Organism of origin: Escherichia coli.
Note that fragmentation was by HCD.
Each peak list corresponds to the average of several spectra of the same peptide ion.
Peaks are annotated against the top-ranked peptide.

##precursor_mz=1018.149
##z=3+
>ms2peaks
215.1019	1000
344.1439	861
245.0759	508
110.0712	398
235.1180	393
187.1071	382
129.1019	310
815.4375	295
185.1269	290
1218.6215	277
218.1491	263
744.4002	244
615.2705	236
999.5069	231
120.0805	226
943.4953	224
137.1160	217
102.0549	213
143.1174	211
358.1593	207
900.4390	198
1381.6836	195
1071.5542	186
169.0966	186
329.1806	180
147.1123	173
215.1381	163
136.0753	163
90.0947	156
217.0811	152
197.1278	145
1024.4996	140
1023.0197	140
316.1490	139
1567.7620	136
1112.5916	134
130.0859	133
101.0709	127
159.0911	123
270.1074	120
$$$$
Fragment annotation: 215.1019 = b2, 344.1439 = b3, 110.0712 = imm. H, 187.1071 = a2, 120.0805 = imm. F, 102.0549 = imm. E, 358.1593 = internal-DEI, 136.0753 = imm. Y, 316.1490 = a3, 101.0709 = imm. Q, 159.0911 = imm. W
Best candidate: VDEIATDVDK(deam)TPHAWYF(deam)QQAGNGIFAR(cit)
Est. probability: 55%
Close rivals: something else (45%)